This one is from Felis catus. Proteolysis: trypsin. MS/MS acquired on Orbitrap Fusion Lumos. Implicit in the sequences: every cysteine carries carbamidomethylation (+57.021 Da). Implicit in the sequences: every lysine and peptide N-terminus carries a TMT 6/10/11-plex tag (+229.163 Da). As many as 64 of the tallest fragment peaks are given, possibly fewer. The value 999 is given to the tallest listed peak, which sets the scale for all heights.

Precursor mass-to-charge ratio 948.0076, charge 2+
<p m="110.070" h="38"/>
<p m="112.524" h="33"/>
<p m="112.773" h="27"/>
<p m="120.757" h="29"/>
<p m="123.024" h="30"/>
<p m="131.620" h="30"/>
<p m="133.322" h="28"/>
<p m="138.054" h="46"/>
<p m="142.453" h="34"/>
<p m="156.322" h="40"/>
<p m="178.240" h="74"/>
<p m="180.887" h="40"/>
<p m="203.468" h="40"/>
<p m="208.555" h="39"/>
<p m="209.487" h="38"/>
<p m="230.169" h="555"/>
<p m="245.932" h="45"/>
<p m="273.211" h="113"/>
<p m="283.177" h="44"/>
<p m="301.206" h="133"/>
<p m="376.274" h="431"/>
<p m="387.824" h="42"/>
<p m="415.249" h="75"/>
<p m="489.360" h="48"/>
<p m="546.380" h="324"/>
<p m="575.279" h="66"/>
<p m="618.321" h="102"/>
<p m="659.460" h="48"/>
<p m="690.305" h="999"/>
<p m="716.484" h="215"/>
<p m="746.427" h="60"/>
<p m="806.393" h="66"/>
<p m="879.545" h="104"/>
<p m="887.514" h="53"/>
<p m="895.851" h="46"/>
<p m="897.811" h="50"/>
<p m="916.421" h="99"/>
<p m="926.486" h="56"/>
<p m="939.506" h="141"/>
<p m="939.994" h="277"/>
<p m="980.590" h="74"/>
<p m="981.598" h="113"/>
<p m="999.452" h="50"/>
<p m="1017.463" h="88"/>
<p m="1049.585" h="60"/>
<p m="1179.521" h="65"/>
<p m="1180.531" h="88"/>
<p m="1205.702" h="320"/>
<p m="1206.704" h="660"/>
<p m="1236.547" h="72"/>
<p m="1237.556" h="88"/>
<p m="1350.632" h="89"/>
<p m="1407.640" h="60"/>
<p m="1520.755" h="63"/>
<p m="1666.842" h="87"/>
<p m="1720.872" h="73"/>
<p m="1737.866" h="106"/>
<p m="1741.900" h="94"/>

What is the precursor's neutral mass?
1894.001 Da, the result of (m/z minus 1.00728) times 2.

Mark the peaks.
whole tag (230.169) | a1 (273.211) | b1 (301.206) | y1 (376.274) | b2 (415.249) | y2 (489.360) | y3 (546.380) | b3 (575.279) | y4 (659.460) | b4 (690.305) | y5 (716.484) | y6 (879.545) | y7 (980.590) | b8 (1179.521) | b8 M+1 (1180.531) | y9 (1205.702) | b9 (1236.547) | b9 M+1 (1237.556)

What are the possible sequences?
1) ANCDPQTYGIGLK (0.99)

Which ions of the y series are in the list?
y1, y2, y3, y4, y5, y6, y7 and y9.

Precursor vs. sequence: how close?
The calculated m/z comes out at 948.0085, for an error of -0.9 ppm.

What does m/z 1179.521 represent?
The ion observed at m/z 1179.521 is b8. It represents the first 8 residues (ANCDPQTY), charge 1+.

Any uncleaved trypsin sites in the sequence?
None present.